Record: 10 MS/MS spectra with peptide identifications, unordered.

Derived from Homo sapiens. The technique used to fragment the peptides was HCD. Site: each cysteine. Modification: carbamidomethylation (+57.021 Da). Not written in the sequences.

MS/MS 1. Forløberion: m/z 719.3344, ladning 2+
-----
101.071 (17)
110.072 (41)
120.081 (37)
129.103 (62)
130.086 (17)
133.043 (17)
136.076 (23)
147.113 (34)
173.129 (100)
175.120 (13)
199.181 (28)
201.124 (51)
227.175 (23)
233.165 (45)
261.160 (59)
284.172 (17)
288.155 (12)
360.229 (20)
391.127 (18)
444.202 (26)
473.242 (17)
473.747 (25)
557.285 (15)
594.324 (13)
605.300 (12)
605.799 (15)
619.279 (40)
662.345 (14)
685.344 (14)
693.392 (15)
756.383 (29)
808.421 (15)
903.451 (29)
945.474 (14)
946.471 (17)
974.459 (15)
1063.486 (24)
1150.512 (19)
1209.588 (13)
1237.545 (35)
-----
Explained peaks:
147.113  y1
284.172  y2
444.202  y3
557.285  y4
685.344  y5
756.383  y6
903.451  y7
1063.486  y8
1150.512  y9
1237.545  y10
619.279  y10++
201.124  b2
288.155  b3
129.103  y1-H2O
130.086  y1-NH3
173.129  a2
101.071  imm. Q
110.072  imm. H
120.081  imm. F
133.043  imm. C(cam)
Plausible peptides:
1) SLSSCFAQLCHK (confidence 99%)

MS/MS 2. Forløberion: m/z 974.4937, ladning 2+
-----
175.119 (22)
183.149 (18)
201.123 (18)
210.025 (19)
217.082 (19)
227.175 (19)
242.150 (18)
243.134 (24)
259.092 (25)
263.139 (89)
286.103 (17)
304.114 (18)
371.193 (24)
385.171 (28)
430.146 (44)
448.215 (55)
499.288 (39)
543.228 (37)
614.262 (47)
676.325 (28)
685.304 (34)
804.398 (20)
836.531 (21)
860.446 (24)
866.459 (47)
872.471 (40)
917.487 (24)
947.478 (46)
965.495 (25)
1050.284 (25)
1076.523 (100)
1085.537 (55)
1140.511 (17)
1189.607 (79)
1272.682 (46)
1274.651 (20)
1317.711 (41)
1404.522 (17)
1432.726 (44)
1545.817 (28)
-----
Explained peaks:
175.119  y1
448.215  y4
676.325  y6
860.446  y8
947.478  y9
1076.523  y10
1189.607  y11
1317.711  y12
1432.726  y13
1545.817  y14
866.459  y16++
217.082  b2
304.114  b3
872.471  b8
286.103  b3-H2O
385.171  b4-H2O
965.495  prec-H2O++
227.175  int. LL
243.134  int. IE
Plausible peptides:
1) TDSVLDKIESALLDGSER (confidence 99%)

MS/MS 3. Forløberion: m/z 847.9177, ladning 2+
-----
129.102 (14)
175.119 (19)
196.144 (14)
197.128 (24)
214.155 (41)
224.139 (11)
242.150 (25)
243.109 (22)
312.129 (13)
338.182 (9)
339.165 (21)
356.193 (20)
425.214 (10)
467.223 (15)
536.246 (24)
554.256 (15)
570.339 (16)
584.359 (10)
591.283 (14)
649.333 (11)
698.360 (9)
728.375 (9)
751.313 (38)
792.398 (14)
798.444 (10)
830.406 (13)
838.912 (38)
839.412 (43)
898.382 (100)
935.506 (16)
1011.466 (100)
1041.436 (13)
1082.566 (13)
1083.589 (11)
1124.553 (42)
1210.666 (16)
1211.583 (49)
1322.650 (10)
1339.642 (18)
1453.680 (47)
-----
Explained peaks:
175.119  y1
591.283  y5
751.313  y6
898.382  y7
1011.466  y8
1124.553  y9
1211.583  y10
1339.642  y11
1453.680  y12
242.150  b2
356.193  b3
224.139  b2-H2O
338.182  b3-H2O
339.165  b3-NH3
467.223  b4-NH3
554.256  b5-NH3
214.155  a2
838.912  prec-H2O++
243.109  int. NQ
839.412  prec-H2O++ iso1
Plausible peptides:
1) QINQSIIFCNSSQR (confidence 99%)

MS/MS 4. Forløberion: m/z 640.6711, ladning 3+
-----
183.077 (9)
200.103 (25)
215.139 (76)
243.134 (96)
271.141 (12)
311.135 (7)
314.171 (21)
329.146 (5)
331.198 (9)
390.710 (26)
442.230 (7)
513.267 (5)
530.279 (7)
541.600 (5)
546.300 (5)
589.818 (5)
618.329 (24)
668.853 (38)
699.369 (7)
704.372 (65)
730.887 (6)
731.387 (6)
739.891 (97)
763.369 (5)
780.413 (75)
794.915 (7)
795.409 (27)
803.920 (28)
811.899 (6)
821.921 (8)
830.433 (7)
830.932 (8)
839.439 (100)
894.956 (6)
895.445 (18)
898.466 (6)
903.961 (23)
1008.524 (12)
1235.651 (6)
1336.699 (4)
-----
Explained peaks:
546.300  y4
780.413  y6
390.710  y6++
895.445  y7
1008.524  y8
589.818  y10++
1235.651  y11
618.329  y11++
1336.699  y12
668.853  y12++
704.372  y13++
739.891  y14++
803.920  y15++
839.439  y16++
903.961  y17++
243.134  b2
314.171  b3
442.230  b4
513.267  b5
730.887  y14-H2O++
794.915  y15-H2O++
795.409  y15-NH3++
830.433  y16-H2O++
830.932  y16-NH3++
894.956  y17-H2O++
215.139  a2
200.103  int. AQ
271.141  int. AQA
311.135  int. EAQ-H2O
329.146  int. EAQ
731.387  y14-H2O++ iso1
Plausible peptides:
1) LEAQAATGGIIDPHRNEK (confidence 99%)

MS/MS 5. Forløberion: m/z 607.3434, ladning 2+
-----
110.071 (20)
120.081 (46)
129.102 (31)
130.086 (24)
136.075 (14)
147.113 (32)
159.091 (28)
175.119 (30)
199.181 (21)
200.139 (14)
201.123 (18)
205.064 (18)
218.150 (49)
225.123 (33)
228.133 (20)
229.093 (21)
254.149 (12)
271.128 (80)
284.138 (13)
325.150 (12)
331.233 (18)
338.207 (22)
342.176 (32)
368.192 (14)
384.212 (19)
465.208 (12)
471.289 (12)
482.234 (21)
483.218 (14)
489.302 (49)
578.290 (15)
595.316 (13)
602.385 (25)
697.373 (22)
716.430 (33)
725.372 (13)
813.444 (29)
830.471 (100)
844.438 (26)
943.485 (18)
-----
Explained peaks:
147.113  y1
218.150  y2
331.233  y3
489.302  y5
602.385  y6
716.430  y7
830.471  y8
271.128  b2
384.212  b3
129.102  y1-H2O
130.086  y1-NH3
200.139  y2-H2O
201.123  y2-NH3
471.289  y5-H2O
813.444  y8-NH3
228.133  int. IN
229.093  int. NN
342.176  int. INN
Plausible peptides:
1) (ac)-DLINNLGTIAK (confidence 99%)

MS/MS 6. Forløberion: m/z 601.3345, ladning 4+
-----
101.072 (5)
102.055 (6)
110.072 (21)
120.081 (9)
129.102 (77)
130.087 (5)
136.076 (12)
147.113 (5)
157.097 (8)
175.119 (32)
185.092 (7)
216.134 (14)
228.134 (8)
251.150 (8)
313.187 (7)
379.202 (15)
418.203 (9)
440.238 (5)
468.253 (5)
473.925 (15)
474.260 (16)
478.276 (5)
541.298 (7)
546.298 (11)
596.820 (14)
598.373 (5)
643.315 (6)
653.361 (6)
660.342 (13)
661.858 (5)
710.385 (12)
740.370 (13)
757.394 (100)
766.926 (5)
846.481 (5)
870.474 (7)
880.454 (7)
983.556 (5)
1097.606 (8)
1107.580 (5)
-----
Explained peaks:
175.119  y1
418.203  y3
546.298  y4
660.342  y5
757.394  y6
379.202  y6++
870.474  y7
983.556  y8
1097.606  y9
185.092  b2
313.187  b3
157.097  b3++
541.298  b5
596.820  b11++
653.361  b12++
710.385  b13++
473.925  b13+++
766.926  b14++
643.315  y5-NH3
740.370  y6-NH3
216.134  int. SK
228.134  int. IN
251.150  int. LH
478.276  int. LHIN
101.072  imm. Q
102.055  imm. E
110.072  imm. H
474.260  b13+++ iso1
Plausible peptides:
1) PSKLDSGKELHINLIPNKQDR (confidence 99%)

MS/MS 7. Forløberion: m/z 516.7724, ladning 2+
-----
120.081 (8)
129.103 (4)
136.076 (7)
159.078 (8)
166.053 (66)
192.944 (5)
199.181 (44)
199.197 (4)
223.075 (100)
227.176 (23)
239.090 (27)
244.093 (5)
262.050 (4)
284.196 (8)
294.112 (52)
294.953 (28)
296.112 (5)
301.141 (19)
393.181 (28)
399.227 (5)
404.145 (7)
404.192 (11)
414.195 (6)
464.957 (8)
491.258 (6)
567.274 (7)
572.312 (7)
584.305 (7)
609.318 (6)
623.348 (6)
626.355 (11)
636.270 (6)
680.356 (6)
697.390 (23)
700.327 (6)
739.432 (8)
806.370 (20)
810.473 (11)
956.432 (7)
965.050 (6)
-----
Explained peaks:
166.053  y1
223.075  y2
294.112  y3
393.181  y4
636.270  y6
806.370  y8
227.176  b2
284.196  b3
739.432  b7
810.473  b8
159.078  y2-CH4SO
199.181  a2
244.093  int. DQ
399.227  int. IGLD
Plausible peptides:
1) IIGLDQVAGM(ox) (confidence 99%)

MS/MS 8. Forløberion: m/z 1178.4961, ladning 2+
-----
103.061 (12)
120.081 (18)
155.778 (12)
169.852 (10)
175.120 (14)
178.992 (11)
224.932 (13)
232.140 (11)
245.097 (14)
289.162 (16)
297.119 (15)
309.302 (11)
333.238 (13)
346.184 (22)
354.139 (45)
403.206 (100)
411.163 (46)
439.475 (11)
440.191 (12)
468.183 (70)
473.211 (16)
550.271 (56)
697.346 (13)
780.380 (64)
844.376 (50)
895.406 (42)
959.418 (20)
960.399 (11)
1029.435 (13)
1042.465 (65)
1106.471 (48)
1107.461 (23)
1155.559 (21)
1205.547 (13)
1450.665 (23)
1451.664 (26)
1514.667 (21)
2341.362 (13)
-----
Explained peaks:
175.120  y1
232.140  y2
289.162  y3
346.184  y4
403.206  y5
550.271  y6
697.346  y7
844.376  y8
959.418  y9
1106.471  y10
780.380  y8-CH4SO
895.406  y9-CH4SO
1155.559  y11-CH4SO
120.081  imm. F
Plausible peptides:
1) GSGSPSFSSPMDIFDM(ox)FFGGGGR (confidence 90%)

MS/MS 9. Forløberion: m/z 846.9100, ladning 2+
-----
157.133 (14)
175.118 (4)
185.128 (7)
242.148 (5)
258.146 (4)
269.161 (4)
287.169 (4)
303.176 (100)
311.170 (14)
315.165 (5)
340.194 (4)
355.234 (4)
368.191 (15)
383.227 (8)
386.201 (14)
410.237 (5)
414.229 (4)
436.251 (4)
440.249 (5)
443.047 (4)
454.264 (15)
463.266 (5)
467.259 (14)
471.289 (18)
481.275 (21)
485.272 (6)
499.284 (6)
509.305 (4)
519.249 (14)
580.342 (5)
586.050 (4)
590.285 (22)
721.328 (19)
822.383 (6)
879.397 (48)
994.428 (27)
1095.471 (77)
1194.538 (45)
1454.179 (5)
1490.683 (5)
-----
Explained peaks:
175.118  y1
303.176  y2
519.249  y4
590.285  y5
721.328  y6
822.383  y7
879.397  y8
994.428  y9
1095.471  y10
1194.538  y11
185.128  b2
242.148  b3
386.201  b5
499.284  b6
1490.683  y15-H2O
311.170  b4-H2O
368.191  b5-H2O
481.275  b6-H2O
580.342  b7-H2O
157.133  a2
471.289  a6
258.146  int. LGS
315.165  int. LGSG
Plausible peptides:
1) ALGSGLVTDGTMATDQR (confidence 99%)

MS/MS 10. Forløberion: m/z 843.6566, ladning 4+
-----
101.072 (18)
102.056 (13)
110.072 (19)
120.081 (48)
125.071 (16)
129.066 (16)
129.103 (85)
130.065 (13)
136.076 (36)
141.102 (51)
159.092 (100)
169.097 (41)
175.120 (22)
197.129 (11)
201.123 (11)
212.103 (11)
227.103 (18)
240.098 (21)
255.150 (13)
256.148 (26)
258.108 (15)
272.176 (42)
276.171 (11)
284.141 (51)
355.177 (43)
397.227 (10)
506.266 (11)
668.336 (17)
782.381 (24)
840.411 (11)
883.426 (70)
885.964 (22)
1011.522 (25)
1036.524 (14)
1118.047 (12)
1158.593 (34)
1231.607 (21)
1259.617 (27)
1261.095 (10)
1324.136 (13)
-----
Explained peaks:
175.120  y1
668.336  y5
782.381  y6
883.426  y7
1011.522  y8
506.266  y8++
1158.593  y9
885.964  y14++
1036.524  y16++
1118.047  y17++
1259.617  y20++
1324.136  y21++
169.097  b2
355.177  b3
141.102  a2
227.103  int. PE
240.098  int. EQ-H2O
258.108  int. EQ
276.171  int. FK
284.141  int. PW
397.227  int. PWI
101.072  imm. Q
102.056  imm. E
120.081  imm. F
136.076  imm. Y
159.092  imm. W
Plausible peptides:
1) APWIEQEGPEYWDRNTQIFKTNTQTYR (confidence 99%)